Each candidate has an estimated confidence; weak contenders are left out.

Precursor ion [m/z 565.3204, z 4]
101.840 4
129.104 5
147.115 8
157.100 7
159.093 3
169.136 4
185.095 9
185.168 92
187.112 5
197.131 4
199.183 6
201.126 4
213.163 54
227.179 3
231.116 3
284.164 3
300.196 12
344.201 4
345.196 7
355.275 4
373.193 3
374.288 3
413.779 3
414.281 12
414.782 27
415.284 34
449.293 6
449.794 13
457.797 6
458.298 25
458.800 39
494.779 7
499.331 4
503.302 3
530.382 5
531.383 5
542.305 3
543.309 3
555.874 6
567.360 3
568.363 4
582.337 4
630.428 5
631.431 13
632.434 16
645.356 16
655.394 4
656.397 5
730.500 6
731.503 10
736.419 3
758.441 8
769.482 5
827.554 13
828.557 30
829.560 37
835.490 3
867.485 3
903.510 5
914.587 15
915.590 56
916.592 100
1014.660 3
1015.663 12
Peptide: KLLPDWNVESAGIVAHGINPK
Probability: 90%
Not ruled out: none
Mods: none; Matched intensity: 5%; Backbone bonds with an ion: 8 of 20; Species: Brochothrix thermosphacta; Observed mass: 2257.252 Da; Stretches of unproven order: K1-L3, P4-D5, W6-N7, V8-E9, S10-A11, G12-I13, A15-P20
Fragment matches:
y(1)-H2O: 129.104
y(1): 147.115
Imm-W: 159.093
b(3)-H2O²⁺: 169.136
b(3): 355.275
y(10)²⁺: 503.302
b(5): 567.360
y(12)²⁺: 582.337
y(7): 736.419
y(8): 835.490
b(7): 867.485

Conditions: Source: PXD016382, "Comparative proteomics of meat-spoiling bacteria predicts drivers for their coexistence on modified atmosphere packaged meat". Sample details: material: bacterial cells; medium: meat simulation medium; time: exponential growth phase. Protein digestion was performed with trypsin. Mass spectrometer Q Exactive HF-X, fragmentation HCD.